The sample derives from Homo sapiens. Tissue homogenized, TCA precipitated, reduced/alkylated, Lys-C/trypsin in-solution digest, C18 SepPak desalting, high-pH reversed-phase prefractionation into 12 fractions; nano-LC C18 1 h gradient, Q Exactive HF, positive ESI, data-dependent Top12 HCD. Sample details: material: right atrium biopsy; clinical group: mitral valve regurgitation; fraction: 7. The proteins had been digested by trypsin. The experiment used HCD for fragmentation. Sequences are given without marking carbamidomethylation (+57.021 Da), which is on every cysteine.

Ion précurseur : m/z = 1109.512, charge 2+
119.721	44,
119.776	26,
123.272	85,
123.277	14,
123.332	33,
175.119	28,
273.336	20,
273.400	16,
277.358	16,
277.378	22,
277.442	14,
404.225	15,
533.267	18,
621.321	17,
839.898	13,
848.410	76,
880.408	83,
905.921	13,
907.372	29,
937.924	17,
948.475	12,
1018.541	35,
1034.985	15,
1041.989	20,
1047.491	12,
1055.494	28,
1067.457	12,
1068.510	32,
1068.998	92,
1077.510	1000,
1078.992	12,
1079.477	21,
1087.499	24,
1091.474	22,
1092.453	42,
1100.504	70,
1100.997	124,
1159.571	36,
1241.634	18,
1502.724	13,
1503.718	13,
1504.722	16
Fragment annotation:
175.119  y1
404.225  y3
533.267  y4
948.475  y8
1241.634  y10
621.321  y10++
880.408  y14++
937.924  y15++
848.410  y14-CH4SO++
905.921  y15-CH4SO++
1077.510  p-CH4SO++
1100.504  p-H2O++
1100.997  p-NH3++
ID: TLEDQM[+15.9949]NEHRSKAEETQR, strong, 90%
Modified residues: oxidation on M6 | Theoretical neutral mass: 2217.0080 Da | Taxon: Homo sapiens | Precursor neutral mass: 2217.009 Da